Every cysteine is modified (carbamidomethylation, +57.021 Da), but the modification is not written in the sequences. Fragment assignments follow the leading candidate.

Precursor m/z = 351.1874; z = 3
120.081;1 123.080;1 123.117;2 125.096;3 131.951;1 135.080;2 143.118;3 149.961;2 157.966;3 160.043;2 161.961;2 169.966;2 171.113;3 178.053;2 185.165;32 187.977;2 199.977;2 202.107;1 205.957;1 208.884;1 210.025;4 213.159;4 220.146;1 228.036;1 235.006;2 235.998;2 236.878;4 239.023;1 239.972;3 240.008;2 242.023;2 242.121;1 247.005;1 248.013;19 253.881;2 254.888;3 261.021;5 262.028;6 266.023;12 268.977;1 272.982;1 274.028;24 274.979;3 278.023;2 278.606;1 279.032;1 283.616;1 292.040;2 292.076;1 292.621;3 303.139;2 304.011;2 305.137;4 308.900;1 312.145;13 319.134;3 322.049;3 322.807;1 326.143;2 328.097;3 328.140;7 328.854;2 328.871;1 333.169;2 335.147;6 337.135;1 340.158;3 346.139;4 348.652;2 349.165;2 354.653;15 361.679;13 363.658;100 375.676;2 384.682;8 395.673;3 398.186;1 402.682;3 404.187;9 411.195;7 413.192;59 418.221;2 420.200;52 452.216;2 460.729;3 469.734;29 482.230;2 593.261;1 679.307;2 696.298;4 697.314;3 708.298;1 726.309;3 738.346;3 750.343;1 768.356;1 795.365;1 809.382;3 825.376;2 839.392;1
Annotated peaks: 292.621 is y4 2+, 697.314 is y5, 349.165 is y5 2+, 825.376 is y6, 413.192 is y6 2+, 469.734 is y7 2+, 283.616 is y4-H2O 2+, 679.307 is y5-H2O, 340.158 is y5-H2O 2+, 404.187 is y6-H2O 2+, 460.729 is y7-H2O 2+
Leading candidate: LLQIIDKR with an iron(III) ion in place of three protons (+52.911 Da) (unlocalised)
Match confidence: 80%
Other candidates: nothing close
Observed mass: 1050.540 Da

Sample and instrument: The analysed material came from Homo sapiens. Experimental condition: material: oocyte (single cell); time: germinal vesicle stage; treatment: none (immature). For digestion, trypsin was used. Tandem mass spectra were obtained on Q Exactive HF by means of HCD fragmentation.